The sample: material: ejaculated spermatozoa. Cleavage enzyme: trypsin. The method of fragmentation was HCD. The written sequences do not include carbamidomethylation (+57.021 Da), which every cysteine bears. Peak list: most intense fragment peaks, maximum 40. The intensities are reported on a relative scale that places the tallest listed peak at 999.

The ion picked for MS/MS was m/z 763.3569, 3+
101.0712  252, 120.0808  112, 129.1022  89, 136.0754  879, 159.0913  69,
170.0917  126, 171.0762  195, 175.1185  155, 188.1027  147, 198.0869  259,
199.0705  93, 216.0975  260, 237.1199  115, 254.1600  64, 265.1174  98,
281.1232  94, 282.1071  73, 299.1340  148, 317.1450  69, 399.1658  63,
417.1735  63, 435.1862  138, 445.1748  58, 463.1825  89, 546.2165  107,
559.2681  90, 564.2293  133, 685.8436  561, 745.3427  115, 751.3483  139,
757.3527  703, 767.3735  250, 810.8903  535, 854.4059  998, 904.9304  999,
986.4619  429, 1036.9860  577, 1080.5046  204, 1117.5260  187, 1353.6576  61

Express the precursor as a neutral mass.
Computed: 2287.049 Da. Method: (m/z − 1.00728) × 3.

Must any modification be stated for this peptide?
Negative.

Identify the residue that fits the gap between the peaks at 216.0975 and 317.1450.
The distance between the peaks is 101.0475, which fits the residue mass of threonine (T), 101.0477.

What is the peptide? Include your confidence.
1. QSTYTSSYPRPPLCAMSWR	near certain, 99%

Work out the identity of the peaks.
y1 at 175.1185; y9 at 1117.5260; y9++ at 559.2681; y11++ at 685.8436; y12++ at 767.3735; y13++ at 810.8903; y14++ at 854.4059; y15++ at 904.9304; y16++ at 986.4619; y17++ at 1036.9860; y18++ at 1080.5046; b2 at 216.0975; b3 at 317.1450; y11-NH3 at 1353.6576; b2-H2O at 198.0869; b2-NH3 at 199.0705; b3-H2O at 299.1340; b4-NH3 at 463.1825; b5-NH3 at 564.2293; a1 at 101.0712; a2 at 188.1027; precursor-H2O+++ at 757.3527; int PR at 254.1600; int TY at 265.1174; int SSYP at 435.1862; imm. Y at 136.0754; imm. W at 159.0913

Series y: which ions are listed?
y1, y9, y11, y12, y13, y14, y15, y16, y17 and y18.

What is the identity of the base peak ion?
At m/z 904.9304 the ion is y15++, which denotes the last 15 residues (TSSYPRPPLCAMSWR), charge 2+.

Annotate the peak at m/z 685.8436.
mz=685.8436; ion=y11++; description=the last 11 residues (PRPPLCAMSWR), charge 2+